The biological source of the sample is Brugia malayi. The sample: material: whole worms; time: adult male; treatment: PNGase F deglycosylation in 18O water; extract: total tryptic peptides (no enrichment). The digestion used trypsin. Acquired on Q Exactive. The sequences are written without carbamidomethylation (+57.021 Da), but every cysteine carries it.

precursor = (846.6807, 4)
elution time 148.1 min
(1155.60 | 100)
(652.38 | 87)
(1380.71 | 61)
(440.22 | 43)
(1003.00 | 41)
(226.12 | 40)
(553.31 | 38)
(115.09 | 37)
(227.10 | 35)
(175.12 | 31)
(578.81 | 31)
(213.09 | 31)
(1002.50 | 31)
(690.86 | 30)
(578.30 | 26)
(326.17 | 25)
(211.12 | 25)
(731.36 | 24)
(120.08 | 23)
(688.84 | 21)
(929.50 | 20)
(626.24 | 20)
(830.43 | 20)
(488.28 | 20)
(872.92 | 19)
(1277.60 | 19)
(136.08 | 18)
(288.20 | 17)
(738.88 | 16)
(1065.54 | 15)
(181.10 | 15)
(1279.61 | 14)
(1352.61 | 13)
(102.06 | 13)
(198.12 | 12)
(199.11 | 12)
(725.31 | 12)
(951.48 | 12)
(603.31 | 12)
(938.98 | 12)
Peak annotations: 175.12 is y1, 288.20 is y2, 488.28 is y4, 603.31 is y5, 731.36 is y6, 830.43 is y7, 929.50 is y8, 1155.60 is y10, 578.30 is y10(2+), 1380.71 is y12, 690.86 is y12(2+), 440.22 is b4, 553.31 is b5, 652.38 is b6, 951.48 is b9, 1065.54 is b11, 1277.60 is b13, 688.84 is b14(2+), 1002.50 is b20(2+), 211.12 is b2-17, 872.92 is b18-18(2+), 198.12 is int(QP-28), 199.11 is int(PE-28), 213.09 is int(PD), 226.12 is int(QP), 227.10 is int(PE), 326.17 is int(PDI), 102.06 is E immonium, 578.81 is y10(2+)+i, 1003.00 is b20(2+)+i
Candidate: ARPDIVPSDGGPDVVESALQPQPEVVQDAEIR
Confidence: 0.99
Chemical formula: C145H235N41O52
Precursor error: -2.0 ppm
Share of listed intensity explained: 84%
Cleavages seen: 16 of 31
From protein: Beta'-coat protein (Bma-copb-2, A0A0H5SR49)
Position in protein: 993-1024
Neutral mass: 3382.694 Da